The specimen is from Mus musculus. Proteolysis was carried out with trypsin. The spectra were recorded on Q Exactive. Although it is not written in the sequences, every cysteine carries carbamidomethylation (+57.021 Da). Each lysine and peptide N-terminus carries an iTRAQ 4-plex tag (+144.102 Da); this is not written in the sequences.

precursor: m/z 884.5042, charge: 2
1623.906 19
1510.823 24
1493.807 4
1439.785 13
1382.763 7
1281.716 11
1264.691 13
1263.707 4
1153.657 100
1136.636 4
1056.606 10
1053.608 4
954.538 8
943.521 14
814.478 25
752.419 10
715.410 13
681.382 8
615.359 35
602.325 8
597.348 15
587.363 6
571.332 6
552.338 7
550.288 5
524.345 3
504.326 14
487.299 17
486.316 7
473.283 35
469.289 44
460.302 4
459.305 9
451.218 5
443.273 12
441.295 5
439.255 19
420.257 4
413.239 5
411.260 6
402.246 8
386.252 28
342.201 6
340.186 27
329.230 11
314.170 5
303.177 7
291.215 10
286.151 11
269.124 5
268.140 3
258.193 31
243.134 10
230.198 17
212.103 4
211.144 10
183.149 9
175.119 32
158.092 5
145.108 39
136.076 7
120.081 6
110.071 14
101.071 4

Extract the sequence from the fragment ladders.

The 2+ precursor at m/z 884.5042 corresponds to a neutral mass of 1766.994 Da.

Take water plus a proton (19.018) as the start and read the y series from the C-terminus:
y1 175.119: +156.101 = R
y2 303.177: +128.058 = Q
y3 402.246: +99.069 = V
y4 473.283: +71.037 = A
y5 602.325: +129.042 = E
y6 715.410: +113.085 = L/I
y7 814.478: +99.068 = V
y8 943.521: +129.043 = E
y9 1056.606: +113.085 = L/I
y10 1153.657: +97.051 = P
y11 1281.716: +128.059 = Q
y12 1382.763: +101.047 = T
y13 1439.785: +57.022 = G
y14 1510.823: +71.038 = A
From the final y ion to the full peptide (MH+): 257.18 = L/I with the terminal +144.10

b ladder, starting at 1.007 for a proton, read from the N-terminus:
b1 258.193: +257.186 = L/I with the terminal +144.10
b2 329.230: +71.037 = A
b3 386.252: +57.022 = G
b4 487.299: +101.047 = T
b5 615.359: +128.060 = Q
b? 954.538: +339.179 = a gap (residues unknown)
b? 1053.608: +99.070 = V

Calculated mass 1767.001 Da; matched peptide LAGTQPLEVLEAVQR. The steps do not tell L from I, so the letters chosen there are not shown by the ladders.

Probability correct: 0.99
Assignments: y1 175.119; y2 303.177; y3 402.246; y4 473.283; y5 602.325; y6 715.410; y7 814.478; y8 943.521; y9 1056.606; y10 1153.657; y11 1281.716; y12 1382.763; y13 1439.785; y14 1510.823; b1 258.193; b2 329.230; b3 386.252; b4 487.299; b5 615.359; b8 954.538; b9 1053.608; y1-NH3 158.092; y2-NH3 286.151; y10-NH3 1136.636; y11-H2O 1263.707; y11-NH3 1264.691; y14-NH3 1493.807; b4-H2O 469.289; b5-H2O 597.348; a1 230.198; a4 459.305; a5 587.363; int(PL-CO) 183.149; int(PL) 211.144; int(LE) 243.134; int(LEA) 314.170; int(PLE) 340.186; int(LEV) 342.201; int(VLEA) 413.239; int(PLEV) 439.255; int(PLEVL) 552.338; int(PLEVLE) 681.382; Q immonium 101.071; cleaved tag 145.108